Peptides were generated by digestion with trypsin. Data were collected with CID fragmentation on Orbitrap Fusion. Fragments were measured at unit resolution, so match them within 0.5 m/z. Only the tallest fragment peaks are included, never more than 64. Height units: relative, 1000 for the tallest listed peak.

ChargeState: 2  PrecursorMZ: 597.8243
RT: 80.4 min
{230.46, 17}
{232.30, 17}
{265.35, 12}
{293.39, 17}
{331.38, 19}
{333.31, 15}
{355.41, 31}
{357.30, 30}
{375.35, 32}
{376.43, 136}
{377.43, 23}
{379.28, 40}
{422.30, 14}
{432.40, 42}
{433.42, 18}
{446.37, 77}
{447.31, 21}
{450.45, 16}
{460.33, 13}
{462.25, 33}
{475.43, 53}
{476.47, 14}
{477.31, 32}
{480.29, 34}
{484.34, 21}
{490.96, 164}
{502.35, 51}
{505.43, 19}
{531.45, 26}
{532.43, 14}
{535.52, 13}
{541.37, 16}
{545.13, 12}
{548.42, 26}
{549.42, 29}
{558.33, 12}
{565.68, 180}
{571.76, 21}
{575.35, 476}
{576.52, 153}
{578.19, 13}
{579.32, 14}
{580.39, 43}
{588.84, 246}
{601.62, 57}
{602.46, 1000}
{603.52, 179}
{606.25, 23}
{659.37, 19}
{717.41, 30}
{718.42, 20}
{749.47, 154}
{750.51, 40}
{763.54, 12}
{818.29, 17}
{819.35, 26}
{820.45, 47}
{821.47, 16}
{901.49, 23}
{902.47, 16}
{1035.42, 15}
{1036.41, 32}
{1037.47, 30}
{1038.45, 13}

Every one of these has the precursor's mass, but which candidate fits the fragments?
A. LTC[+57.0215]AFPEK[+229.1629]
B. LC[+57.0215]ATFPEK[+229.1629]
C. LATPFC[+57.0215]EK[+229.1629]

A, namely LTC[+57.0215]AFPEK[+229.1629].

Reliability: almost certain
Fragment matches: y3 at 602.46, b5-H2O at 575.35, precursor-H2O++ at 588.84, y3 isotope at 603.52, y6++ at 490.96, y4 at 749.47, b5-H2O isotope at 576.52, y1 at 376.43, b4 at 446.37, y5 at 820.45, y4 isotope at 750.51, b3-H2O at 357.30, b7 at 819.35, y1 isotope at 377.43, b4 isotope at 447.31, y5 isotope at 821.47